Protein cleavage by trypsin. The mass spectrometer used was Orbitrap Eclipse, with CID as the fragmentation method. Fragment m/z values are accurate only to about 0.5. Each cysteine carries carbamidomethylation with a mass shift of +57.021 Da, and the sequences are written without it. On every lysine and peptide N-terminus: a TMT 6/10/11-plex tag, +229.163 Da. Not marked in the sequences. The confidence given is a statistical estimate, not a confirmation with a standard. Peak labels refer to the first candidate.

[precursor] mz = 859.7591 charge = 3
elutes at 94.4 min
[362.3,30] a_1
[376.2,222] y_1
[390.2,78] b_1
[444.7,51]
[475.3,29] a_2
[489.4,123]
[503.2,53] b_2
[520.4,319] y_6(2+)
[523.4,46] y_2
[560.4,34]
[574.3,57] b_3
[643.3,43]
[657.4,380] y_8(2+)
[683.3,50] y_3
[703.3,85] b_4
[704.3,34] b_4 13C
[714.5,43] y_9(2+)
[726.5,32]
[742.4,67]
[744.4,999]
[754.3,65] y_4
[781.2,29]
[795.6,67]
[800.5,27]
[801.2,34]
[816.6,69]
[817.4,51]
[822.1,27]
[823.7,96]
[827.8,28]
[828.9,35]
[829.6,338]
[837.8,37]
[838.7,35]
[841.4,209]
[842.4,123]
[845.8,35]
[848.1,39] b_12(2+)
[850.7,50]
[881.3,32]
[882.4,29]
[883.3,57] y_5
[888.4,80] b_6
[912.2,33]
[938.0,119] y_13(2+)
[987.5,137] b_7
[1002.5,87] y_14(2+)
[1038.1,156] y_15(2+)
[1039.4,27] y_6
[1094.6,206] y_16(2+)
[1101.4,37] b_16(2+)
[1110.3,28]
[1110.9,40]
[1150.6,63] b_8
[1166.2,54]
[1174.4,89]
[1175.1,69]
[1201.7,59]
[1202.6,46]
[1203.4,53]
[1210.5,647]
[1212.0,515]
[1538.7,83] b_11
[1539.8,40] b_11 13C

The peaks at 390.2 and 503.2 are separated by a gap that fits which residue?
Observed 113.0, residue mass 113.1, matched to leucine or isoleucine (L/I).

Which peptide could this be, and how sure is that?
CLAENAVYLCDREACFK, very high

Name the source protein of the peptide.
Ubiquitin carboxyl-terminal hydrolase 9X (Usp9x, P70398), residues 683 to 699.

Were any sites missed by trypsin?
Cleavage was missed after R12, for a total of 1.